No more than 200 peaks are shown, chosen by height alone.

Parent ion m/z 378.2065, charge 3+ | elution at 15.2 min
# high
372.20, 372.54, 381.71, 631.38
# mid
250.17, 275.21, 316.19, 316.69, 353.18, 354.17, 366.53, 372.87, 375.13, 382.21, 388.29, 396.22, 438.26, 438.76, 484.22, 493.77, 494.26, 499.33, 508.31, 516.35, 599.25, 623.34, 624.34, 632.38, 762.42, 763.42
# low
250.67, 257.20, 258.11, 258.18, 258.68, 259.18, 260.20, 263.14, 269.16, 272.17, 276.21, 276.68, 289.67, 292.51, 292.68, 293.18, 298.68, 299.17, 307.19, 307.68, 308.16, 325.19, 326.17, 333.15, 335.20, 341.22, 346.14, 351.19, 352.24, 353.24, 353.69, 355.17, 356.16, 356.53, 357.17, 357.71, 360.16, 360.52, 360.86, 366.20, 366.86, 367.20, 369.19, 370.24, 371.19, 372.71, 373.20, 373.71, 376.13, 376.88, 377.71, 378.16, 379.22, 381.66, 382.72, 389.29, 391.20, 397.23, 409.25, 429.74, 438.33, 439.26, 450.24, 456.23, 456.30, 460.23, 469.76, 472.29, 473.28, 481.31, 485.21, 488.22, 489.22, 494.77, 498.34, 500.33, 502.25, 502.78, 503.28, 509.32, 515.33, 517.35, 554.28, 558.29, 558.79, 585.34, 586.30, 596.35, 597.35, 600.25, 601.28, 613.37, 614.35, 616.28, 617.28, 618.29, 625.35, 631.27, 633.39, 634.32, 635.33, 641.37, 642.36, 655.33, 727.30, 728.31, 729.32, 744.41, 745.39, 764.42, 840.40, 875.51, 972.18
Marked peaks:
p-H2O 3+: 372.20
y6 2+: 381.71
y5: 631.38
p-H2O 3+ M+1: 372.54
y7 2+: 438.26
b3-H2O: 353.18
y6: 762.42
y5 2+: 316.19
y6 2+ M+1: 382.21
y4-NH3 2+: 250.17
y2: 275.21
y8-H2O 2+: 493.77
y5 M+1: 632.38
b5-H2O: 599.25
y7 2+ M+1: 438.76
y4-NH3: 499.33
y3: 388.29
y4: 516.35
b3-NH3: 354.17
p-H2O 3+ M+2: 372.87
b4-H2O: 484.22
y6 M+1: 763.42
y5 2+ M+1: 316.69
internal MDQ: 375.13
y8-NH3 2+: 494.26
b5-H2O M+1: 600.25
y5-NH3: 614.35
b6-H2O: 727.30
y4-NH3 2+ M+1: 250.67
y4 2+: 258.68
internal LMDQ: 488.22
y6 2+ M+2: 382.72
b2: 258.11
y2-H2O: 257.20
b4-NH3: 485.21
y4 M+1: 517.35
y4-H2O: 498.34
y6 M+2: 764.42
p-H2O 3+ M+3: 373.20
y5-NH3 2+: 307.68
b3: 371.19
y4-NH3 M+1: 500.33
y7 2+ M+2: 439.26
y3 M+1: 389.29
b3-NH3 M+1: 355.17
y5-H2O: 613.37
y7 3+: 292.51
y5-H2O 2+: 307.19
y8-NH3 2+ M+1: 494.77
y7-NH3 2+: 429.74
y2-NH3: 258.18
b7-H2O: 840.40
internal LMD: 360.16
y6-NH3: 745.39
y2 M+1: 276.21
y4 2+ M+1: 259.18
y6-H2O: 744.41
internal LMDQ M+1: 489.22
y7: 875.51
y5 M+2: 633.39
y8 2+: 502.78
internal MDQ M+1: 376.13
Candidate peptides: {"QELMDQLKK": 0.99}
Formula: C48H85N13O16S
Precursor error: +1.7 ppm
Intensity explained: 76%
Cleavages seen: 7 of 8
From protein: Uncharacterized protein (MXAN_7390, Q1CVS6)

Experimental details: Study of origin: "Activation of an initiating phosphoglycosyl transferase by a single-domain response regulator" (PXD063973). Sample origin: Myxococcus xanthus DK 1622. The sample: strain: DK1622 background; material: cells. The peptides result from digestion with trypsin. The fragmentation method was HCD, and the measurements were made on Orbitrap Exploris 480.